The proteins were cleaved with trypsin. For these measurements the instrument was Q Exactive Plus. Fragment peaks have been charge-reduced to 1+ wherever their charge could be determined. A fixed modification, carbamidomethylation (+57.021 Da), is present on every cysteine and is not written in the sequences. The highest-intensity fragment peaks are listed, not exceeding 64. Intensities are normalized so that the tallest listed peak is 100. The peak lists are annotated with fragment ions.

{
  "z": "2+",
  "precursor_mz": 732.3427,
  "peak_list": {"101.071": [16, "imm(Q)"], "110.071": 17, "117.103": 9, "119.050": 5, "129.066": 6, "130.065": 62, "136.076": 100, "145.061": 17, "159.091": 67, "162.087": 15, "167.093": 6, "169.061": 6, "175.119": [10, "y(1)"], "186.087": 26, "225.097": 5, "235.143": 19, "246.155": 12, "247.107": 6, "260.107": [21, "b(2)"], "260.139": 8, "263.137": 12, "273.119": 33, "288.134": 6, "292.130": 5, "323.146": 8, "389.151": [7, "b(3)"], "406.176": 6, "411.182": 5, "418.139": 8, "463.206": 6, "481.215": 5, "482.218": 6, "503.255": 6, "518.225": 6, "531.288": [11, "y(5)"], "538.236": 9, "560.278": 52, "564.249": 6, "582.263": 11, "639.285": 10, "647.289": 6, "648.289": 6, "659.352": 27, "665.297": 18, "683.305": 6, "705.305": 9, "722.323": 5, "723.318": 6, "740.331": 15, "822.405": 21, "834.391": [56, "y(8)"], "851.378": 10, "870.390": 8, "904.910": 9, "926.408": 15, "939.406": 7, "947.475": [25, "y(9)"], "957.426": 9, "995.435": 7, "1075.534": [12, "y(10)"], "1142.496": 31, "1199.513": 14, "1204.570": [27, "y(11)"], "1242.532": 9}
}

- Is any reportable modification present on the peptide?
  Modifications to report: none.

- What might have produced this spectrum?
  * VCEQLTSDAGEVR: 0.99

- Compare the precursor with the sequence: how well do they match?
  The computed m/z is 732.3434; the error is therefore -0.9 ppm.

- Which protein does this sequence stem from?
  Large ribosomal RNA subunit accumulation protein YceD (ALP65_02419, A0A071KWY0), residues 34 to 46 (not unique: other genes encoding it, 1).

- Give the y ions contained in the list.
  y1, y5, y8, y9, y10 and y11.

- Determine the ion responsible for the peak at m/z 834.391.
  For m/z 834.391, the assignment is y(8): the last 8 residues (TSDAGEVR), charge 1+.